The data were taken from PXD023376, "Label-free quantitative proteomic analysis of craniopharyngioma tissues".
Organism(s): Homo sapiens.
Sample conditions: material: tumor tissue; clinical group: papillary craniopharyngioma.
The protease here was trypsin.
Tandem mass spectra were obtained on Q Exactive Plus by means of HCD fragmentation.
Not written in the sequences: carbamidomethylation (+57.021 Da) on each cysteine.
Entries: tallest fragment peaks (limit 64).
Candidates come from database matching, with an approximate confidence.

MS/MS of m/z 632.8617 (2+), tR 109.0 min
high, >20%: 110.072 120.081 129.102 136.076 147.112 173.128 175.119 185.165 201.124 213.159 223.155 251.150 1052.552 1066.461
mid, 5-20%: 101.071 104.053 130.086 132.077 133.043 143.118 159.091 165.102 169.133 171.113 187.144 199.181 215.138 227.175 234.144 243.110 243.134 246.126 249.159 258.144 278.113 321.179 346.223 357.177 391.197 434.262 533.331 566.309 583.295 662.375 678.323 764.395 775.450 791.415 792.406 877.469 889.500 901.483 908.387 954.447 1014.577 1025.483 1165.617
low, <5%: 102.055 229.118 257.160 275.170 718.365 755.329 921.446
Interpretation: VLYNLEVLSSK - 0.99
Modifications: none | Bond coverage: 9 of 10 | Source protein: Ubiquitin carboxyl-terminal hydrolase 24 (USP24, Q9UPU5) | Position in protein: 1174-1184 | Organism: Homo sapiens | Observed mass: 1263.709 Da | Order not fixed by the main ion series: V1-L2
Fragment annotation:
mz,ion
147.112,y1
234.144,y2
321.179,y3
434.262,y4
533.331,y5
662.375,y6
775.450,y7
889.500,y8
1052.552,y9
213.159,b2
129.102,y1-H2O
130.086,y1-NH3
185.165,a2
357.177,internal NLE
391.197,internal LYN
102.055,immonium E
136.076,immonium Y